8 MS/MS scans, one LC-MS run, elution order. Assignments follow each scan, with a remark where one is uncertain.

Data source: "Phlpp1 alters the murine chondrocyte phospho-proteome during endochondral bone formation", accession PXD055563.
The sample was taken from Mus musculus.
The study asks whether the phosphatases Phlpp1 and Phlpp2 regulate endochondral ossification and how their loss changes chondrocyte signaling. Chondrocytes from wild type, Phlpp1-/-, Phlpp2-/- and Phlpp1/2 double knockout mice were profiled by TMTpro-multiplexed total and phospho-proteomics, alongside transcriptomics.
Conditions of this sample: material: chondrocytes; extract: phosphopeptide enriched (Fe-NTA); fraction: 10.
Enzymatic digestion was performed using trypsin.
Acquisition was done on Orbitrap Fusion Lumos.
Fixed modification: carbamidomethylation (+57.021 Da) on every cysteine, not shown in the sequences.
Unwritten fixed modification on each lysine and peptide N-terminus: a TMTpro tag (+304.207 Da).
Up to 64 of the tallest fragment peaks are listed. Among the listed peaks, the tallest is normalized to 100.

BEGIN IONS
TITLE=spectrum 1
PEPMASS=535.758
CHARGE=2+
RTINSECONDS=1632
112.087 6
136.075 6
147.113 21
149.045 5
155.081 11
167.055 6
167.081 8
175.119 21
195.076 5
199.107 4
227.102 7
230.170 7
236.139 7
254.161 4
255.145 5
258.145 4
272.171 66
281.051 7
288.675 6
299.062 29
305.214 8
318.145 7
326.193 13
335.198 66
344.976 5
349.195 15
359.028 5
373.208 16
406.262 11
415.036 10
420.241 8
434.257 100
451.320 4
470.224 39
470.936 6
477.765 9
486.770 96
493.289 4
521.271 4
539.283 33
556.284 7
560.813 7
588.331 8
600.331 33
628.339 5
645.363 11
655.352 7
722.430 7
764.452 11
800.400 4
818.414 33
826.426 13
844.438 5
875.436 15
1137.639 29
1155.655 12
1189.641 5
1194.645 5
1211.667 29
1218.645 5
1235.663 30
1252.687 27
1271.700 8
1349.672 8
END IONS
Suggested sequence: ESPLS(ph)GP [speculative]; else ES(ph)PLSGP [speculative]
Marked peaks under the best match: 155.081 -> y2-H2O | 305.214 -> whole tag | 406.262 -> a1 | 434.257 -> b1 | 486.770 -> prec-H3PO4 2+ | 493.289 -> a2 | 539.283 -> y6-H3PO4 | 600.331 -> b3-H2O

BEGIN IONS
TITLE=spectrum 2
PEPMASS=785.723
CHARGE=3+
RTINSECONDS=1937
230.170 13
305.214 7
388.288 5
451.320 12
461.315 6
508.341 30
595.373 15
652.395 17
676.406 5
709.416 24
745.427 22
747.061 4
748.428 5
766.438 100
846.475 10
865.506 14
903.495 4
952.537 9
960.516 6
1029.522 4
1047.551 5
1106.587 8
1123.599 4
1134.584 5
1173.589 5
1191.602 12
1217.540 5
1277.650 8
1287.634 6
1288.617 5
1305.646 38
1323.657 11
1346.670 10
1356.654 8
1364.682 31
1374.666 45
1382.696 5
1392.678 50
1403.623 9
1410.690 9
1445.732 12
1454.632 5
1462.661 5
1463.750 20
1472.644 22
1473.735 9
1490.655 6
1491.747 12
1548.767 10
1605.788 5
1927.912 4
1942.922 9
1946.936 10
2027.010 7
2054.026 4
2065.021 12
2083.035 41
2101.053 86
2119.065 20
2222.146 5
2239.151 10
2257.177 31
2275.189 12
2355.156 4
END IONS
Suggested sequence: RTNS(ph)TGGSSGNSVGGGSGK [speculative]; else RTNSTGGSS(ph)GNSVGGGSGK [speculative]; else RTNSTGGS(ph)SGNSVGGGSGK [speculative]; else RTNST(ph)GGSSGNSVGGGSGK [speculative]
Marked peaks under the best match: 305.214 -> whole tag | 451.320 -> y1 | 461.315 -> b1 | 508.341 -> y2 | 595.373 -> y3 | 652.395 -> y4 | 676.406 -> b3 | 709.416 -> y5 | 745.427 -> b4-H3PO4 | 748.428 -> y6-H2O | 766.438 -> y6 | 846.475 -> b5-H3PO4 | 865.506 -> y7 | 903.495 -> b6-H3PO4 | 952.537 -> y8 | 960.516 -> b7-H3PO4 | 1047.551 -> b8-H3PO4 | 1123.599 -> y10 | 1134.584 -> b9-H3PO4 | 1191.602 -> b10-H3PO4 | 1305.646 -> b11-H3PO4 | 1392.678 -> b12-H3PO4 | 1403.623 -> b11 | 1462.661 -> a12 | 1472.644 -> b12-H2O | 1490.655 -> b12 | 1491.747 -> b13-H3PO4 | 1548.767 -> b14-H3PO4 | 1605.788 -> b15-H3PO4 | 2355.156 -> prec

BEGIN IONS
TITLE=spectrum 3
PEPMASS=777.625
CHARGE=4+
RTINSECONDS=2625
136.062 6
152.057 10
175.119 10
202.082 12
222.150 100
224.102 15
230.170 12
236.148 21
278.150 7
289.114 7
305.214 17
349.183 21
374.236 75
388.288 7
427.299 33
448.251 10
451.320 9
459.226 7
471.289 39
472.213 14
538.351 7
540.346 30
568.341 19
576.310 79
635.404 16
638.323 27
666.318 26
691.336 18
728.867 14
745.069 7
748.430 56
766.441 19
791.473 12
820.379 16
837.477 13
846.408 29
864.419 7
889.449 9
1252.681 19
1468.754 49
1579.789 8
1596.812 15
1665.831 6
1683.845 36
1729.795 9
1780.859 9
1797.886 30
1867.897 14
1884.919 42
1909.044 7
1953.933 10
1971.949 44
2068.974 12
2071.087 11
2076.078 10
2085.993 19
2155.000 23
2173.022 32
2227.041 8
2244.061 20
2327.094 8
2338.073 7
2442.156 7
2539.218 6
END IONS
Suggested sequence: S(ph)NS(ph)TETLSPAKSPSSSTGSIASSR [speculative]; else S(ph)NSTETLS(ph)PAKSPSSSTGSIASSR [speculative]; else S(ph)NSTETLSPAKS(ph)PSSSTGSIASSR [speculative]; else S(ph)NST(ph)ETLSPAKSPSSSTGSIASSR [speculative]
Marked peaks under the best match: 175.119 -> y1 | 305.214 -> whole tag | 349.183 -> y3 | 472.213 -> b1 | 576.310 -> y15 3+ | 1867.897 -> b11-NH3 | 1884.919 -> b11 | 1953.933 -> b12-H2O | 1971.949 -> b12 | 2068.974 -> b13

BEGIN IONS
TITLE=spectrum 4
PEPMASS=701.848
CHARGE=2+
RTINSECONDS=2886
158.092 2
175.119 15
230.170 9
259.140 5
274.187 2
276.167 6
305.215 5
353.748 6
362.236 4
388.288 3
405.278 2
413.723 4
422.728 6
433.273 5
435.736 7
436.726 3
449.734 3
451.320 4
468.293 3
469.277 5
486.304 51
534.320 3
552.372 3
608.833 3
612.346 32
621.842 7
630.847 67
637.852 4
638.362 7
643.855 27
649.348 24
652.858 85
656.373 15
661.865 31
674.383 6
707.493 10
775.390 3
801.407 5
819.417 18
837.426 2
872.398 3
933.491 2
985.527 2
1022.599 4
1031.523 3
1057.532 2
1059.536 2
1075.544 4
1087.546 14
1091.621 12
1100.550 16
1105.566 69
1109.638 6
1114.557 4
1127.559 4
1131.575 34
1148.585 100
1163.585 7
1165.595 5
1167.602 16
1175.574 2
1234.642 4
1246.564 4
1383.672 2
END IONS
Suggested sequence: GATDTS(ph)PLTR [good]; else GATDT(ph)SPLTR [speculative]
Marked peaks under the best match: 158.092 -> y1-NH3 | 175.119 -> y1 | 259.140 -> y2-NH3 | 276.167 -> y2 | 305.215 -> whole tag | 362.236 -> b1 | 405.278 -> a2 | 433.273 -> b2 | 436.726 -> y8-H3PO4 2+ | 468.293 -> y4-H2O | 469.277 -> y4-NH3 | 486.304 -> y4 | 534.320 -> b3 | 649.348 -> b4 | 652.858 -> prec-H3PO4 2+ | 656.373 -> y6-H3PO4 | 819.417 -> b6-H3PO4

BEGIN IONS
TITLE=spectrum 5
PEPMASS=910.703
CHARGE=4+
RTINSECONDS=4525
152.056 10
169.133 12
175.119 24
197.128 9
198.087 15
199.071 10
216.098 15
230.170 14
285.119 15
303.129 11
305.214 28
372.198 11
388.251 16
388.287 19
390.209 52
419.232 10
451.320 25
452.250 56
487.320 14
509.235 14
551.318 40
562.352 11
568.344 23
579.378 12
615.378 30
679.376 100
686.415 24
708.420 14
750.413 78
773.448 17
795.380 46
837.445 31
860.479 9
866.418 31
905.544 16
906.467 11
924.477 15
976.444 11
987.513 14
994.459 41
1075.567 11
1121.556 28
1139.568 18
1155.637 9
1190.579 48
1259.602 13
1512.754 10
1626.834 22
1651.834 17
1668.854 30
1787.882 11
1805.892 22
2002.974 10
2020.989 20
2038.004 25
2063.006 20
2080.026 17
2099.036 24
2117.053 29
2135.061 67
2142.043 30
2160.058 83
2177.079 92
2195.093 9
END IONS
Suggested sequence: M(ox)VQASSQSLLPPAQDRPRS(ph)PVPSAFSDQSR [firm]
Marked peaks: 169.133 -> internal PV-CO | 175.119 -> y1 | 197.128 -> internal PV | 198.087 -> internal SQ-H2O | 216.098 -> internal SQ | 285.119 -> internal SSQ-H2O | 303.129 -> internal SSQ | 305.214 -> whole tag | 372.198 -> y3-H2O | 390.209 -> y3 | 452.250 -> b1 | 487.320 -> b2-CH4SO | 509.235 -> internal PPAQD | 551.318 -> b2 | 615.378 -> b3-CH4SO | 679.376 -> b3 | 686.415 -> b4-CH4SO | 750.413 -> b4 | 773.448 -> b5-CH4SO | 837.445 -> b5 | 860.479 -> b6-CH4SO | 906.467 -> b6-H2O | 924.477 -> b6 | 976.444 -> y9-H2O | 994.459 -> y9 | 1075.567 -> b8-CH4SO | 1121.556 -> b8-H2O | 1139.568 -> b8 | 1190.579 -> y11 | 1259.602 -> y12-H3PO4 | 1512.754 -> y14-H3PO4 | 1668.854 -> y15-H3PO4 | 2080.026 -> y19-H3PO4 | 2177.079 -> y20-H3PO4

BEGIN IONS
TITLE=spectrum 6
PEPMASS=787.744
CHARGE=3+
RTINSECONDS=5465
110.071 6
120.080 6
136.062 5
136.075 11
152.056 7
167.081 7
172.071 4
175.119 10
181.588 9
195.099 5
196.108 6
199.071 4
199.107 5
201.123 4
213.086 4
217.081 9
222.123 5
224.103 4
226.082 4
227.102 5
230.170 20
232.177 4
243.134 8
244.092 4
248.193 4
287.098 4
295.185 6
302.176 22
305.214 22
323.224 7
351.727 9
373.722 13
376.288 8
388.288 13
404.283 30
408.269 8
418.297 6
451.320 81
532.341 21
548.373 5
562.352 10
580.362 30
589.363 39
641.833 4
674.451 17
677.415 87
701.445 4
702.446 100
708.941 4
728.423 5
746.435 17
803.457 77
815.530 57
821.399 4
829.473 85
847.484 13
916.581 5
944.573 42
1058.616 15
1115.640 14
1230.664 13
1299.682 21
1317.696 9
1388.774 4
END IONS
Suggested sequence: VQGLLENGDSVTS(ph)PEK [firm]
Marked peaks: 172.071 -> internal NG | 199.107 -> internal PE-CO | 201.123 -> internal VT | 226.082 -> internal EN-H2O | 227.102 -> internal PE | 243.134 -> internal LE | 244.092 -> internal EN | 287.098 -> internal NGD | 305.214 -> whole tag | 373.722 -> y4-H3PO4 2+ | 376.288 -> a1 | 404.283 -> b1 | 451.320 -> y1 | 532.341 -> b2 | 562.352 -> y2-H2O | 580.362 -> y2 | 589.363 -> b3 | 674.451 -> a4 | 677.415 -> y3 | 702.446 -> b4 | 746.435 -> y4-H3PO4 | 815.530 -> b5 | 847.484 -> y5-H3PO4 | 916.581 -> a6 | 944.573 -> b6 | 1058.616 -> b7 | 1115.640 -> b8 | 1230.664 -> b9 | 1299.682 -> b10-H2O | 1317.696 -> b10

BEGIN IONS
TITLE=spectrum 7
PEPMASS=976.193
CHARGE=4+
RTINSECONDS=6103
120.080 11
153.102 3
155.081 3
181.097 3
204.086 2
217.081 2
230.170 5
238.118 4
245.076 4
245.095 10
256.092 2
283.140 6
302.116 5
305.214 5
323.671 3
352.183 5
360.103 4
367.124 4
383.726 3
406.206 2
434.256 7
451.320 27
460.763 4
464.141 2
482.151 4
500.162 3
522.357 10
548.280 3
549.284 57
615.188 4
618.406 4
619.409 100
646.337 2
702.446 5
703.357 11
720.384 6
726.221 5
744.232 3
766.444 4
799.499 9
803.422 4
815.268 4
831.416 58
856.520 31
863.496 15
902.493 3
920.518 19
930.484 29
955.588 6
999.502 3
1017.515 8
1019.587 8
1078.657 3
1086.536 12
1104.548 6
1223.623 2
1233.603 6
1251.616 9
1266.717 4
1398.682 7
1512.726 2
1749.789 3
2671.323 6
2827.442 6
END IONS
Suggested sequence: EDPGQVSSFFNS(ph)EEAESGEDEDIVGPM(ox)PAK [tentative]; else EDPGQVSSFFNSEEAES(ph)GEDEDIVGPM(ox)PAK [tentative]
Marked peaks under the best match: 120.080 -> imm. F | 155.081 -> internal PG | 217.081 -> internal ES | 245.076 -> internal ED | 245.095 -> internal PM(ox) | 283.140 -> internal PGQ | 302.116 -> internal GPM(ox) | 305.214 -> whole tag | 360.103 -> internal DED | 383.726 -> y4 2+ | 434.256 -> b1 | 451.320 -> y1 | 460.763 -> y6 2+ | 522.357 -> y2 | 549.284 -> b2 | 619.409 -> y3 | 646.337 -> b3 | 702.446 -> y4-CH4SO | 703.357 -> b4 | 766.444 -> y4 | 799.499 -> y5-CH4SO | 803.422 -> a5 | 831.416 -> b5 | 856.520 -> y6-CH4SO | 863.496 -> y5 | 902.493 -> a6 | 920.518 -> y6 | 930.484 -> b6 | 955.588 -> y7-CH4SO | 999.502 -> b7-H2O | 1017.515 -> b7 | 1019.587 -> y7 | 1086.536 -> b8-H2O | 1104.548 -> b8 | 1223.623 -> a9 | 1233.603 -> b9-H2O | 1251.616 -> b9 | 1398.682 -> b10 | 1512.726 -> b11

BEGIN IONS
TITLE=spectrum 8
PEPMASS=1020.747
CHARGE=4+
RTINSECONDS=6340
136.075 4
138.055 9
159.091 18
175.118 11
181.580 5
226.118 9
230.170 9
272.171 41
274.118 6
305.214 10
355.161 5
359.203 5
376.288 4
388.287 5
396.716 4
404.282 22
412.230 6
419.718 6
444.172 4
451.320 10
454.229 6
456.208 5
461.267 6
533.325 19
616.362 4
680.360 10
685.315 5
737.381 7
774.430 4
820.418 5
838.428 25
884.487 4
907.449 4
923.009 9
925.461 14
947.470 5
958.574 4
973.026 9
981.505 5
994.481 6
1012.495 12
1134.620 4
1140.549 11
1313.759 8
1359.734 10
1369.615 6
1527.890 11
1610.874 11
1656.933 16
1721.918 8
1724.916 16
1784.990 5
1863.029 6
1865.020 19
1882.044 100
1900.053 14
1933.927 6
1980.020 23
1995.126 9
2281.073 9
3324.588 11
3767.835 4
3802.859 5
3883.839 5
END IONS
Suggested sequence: VEM(ox)GTSSQNDVDMSWIPQETLNQINKAS(ph)PR [firm]
Marked peaks: 159.091 -> imm. W | 175.118 -> y1 | 226.118 -> internal PQ | 272.171 -> y2 | 274.118 -> internal SW | 305.214 -> whole tag | 355.161 -> internal PQE | 376.288 -> a1 | 404.282 -> b1 | 412.230 -> y4-H3PO4 | 444.172 -> internal NDVD | 456.208 -> internal PQET | 533.325 -> b2 | 616.362 -> b3-CH4SO | 680.360 -> b3 | 737.381 -> b4 | 774.430 -> b5-CH4SO | 820.418 -> b5-H2O | 838.428 -> b5 | 907.449 -> b6-H2O | 925.461 -> b6 | 958.574 -> y6-H3PO4 | 981.505 -> y14-H2O 2+ | 994.481 -> b7-H2O | 1012.495 -> b7 | 1134.620 -> y17-H3PO4 2+ | 1140.549 -> b8 | 1313.759 -> y9-H3PO4 | 1369.615 -> b10 | 1527.890 -> y11-H3PO4 | 1656.933 -> y12-H3PO4 | 1784.990 -> y13-H3PO4 | 1882.044 -> y14-H3PO4 | 1980.020 -> y14 | 1995.126 -> y15-H3PO4